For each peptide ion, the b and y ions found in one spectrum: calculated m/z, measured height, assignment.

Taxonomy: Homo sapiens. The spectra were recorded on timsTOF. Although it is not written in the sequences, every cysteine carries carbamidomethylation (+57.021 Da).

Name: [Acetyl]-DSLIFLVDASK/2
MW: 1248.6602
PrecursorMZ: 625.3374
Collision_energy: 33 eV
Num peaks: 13
234.145 20 y2
245.077 21 b2
305.182 10 y3
358.161 26 b3
420.209 35 y4
471.245 26 b4
519.277 75 y5
618.313 20 b5
632.361 55 y6
731.397 18 b6
779.430 96 y7
892.514 100 y8
1005.598 39 y9

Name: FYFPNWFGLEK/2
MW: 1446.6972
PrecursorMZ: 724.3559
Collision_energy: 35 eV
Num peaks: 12
276.155 57 y2
311.139 96 b2
389.239 47 y3
446.261 100 y4
458.207 49 b3
593.329 87 y5
669.303 58 b5
779.409 72 y6
855.382 37 b6
893.452 46 y7
990.504 66 y8
1137.573 25 y9

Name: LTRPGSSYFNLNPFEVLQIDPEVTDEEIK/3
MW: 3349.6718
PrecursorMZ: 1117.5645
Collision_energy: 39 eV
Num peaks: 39
371.240 23 b3
518.282 55 y4
530.264 40 y9++
618.822 56 b11++
633.309 47 y5
644.319 36 y11++
675.844 52 b12++
699.378 27 b7
708.349 35 y12++
734.357 100 y6
764.891 46 y13++
833.425 25 y7
862.426 53 b15++
862.442 24 b8
878.946 19 y15++
911.960 45 b16++
962.468 18 y8
968.502 54 b17++
1001.007 42 y17++
1032.531 31 b18++
1059.521 24 y9
1089.073 28 b19++
1114.570 22 y19++
1123.553 46 b10
1146.587 92 b20++
1171.592 34 y20++
1174.547 25 y10
1195.113 44 b21++
1236.637 22 b11
1259.634 43 b22++
1287.631 25 y11
1309.168 23 b23++
1350.680 14 b12
1415.690 22 y12
1417.206 22 b25++
1528.774 21 y13
1594.801 16 b14
1602.790 51 b28++
1627.843 27 y14

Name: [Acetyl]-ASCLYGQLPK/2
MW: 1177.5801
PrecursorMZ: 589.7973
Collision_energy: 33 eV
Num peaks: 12
244.166 60 y2
357.250 35 y3
361.118 40 b3
474.202 23 b4
542.330 21 y5
637.265 12 b5
705.393 100 y6
818.477 62 y7
822.345 16 b7
935.429 20 b8
978.508 12 y8
1065.540 18 y9

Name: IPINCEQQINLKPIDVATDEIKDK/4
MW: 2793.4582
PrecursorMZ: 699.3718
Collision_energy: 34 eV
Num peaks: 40
324.228 22 b3
374.198 36 y6++
390.235 26 y3
424.722 53 y7++
438.271 28 b4
460.240 57 y8++
503.319 37 y4
598.302 19 b5
632.361 35 y5
672.356 42 y12++
726.387 24 b12++
727.344 37 b6
736.404 12 y13++
747.388 100 y6
831.456 22 b14++
848.436 31 y7
849.967 21 y15++
855.403 35 b7
888.969 41 b15++
906.509 42 y16++
919.473 20 y8
938.503 49 b16++
970.539 23 y17++
974.022 25 b17++
983.461 22 b8
1018.542 27 y9
1034.568 34 y18++
1082.059 28 b19++
1096.546 10 b9
1099.089 21 y19++
1133.568 13 y10
1146.581 21 b20++
1210.589 20 b10
1236.126 26 y21++
1246.652 17 y11
1292.668 19 y22++
1323.673 8 b11
1324.684 12 b23++
1343.705 25 y12
1451.767 13 b12